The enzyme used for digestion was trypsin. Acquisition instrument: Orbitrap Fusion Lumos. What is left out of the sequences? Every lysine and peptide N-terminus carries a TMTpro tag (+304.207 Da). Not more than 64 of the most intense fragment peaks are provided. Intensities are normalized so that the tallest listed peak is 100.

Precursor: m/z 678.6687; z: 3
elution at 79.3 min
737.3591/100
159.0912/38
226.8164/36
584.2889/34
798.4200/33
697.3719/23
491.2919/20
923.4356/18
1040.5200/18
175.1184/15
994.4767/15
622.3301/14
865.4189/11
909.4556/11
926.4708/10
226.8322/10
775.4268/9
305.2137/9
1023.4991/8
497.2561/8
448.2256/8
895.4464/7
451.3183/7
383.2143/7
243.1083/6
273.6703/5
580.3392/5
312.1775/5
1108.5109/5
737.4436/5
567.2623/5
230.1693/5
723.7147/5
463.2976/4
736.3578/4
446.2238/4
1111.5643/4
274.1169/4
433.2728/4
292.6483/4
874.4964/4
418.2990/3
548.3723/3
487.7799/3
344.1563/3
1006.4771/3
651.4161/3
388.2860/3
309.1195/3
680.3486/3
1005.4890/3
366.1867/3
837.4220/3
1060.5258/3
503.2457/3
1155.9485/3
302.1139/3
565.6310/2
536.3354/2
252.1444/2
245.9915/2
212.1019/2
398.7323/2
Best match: WMDWANQTLSNAHR (confidence 99%)
Modifications: only the fixed ones
Precursor mass error: -1.0 ppm
Bonds covered: 13 of 13
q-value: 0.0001
Neutral mass: 2032.984 Da
Order taken from the database: none
Labelled peaks:
ion	m/z
imm. W	159.0912
y1	175.1184
internal NQ	243.1083
internal DW-CO	274.1169
y5++	292.6483
internal DW	302.1139
intact tag	305.2137
y2	312.1775
internal NQT	344.1563
y3-NH3	366.1867
y3	383.2143
a1	463.2976
b1	491.2919
y4	497.2561
y5-NH3	567.2623
y5	584.2889
b2	622.3301
y6-NH3	680.3486
y6	697.3719
b3	737.3591
y7	798.4200
a4	895.4464
y8-NH3	909.4556
b4	923.4356
y8	926.4708
b5	994.4767
y9-NH3	1023.4991
y9	1040.5200
b6	1108.5109
y10	1111.5643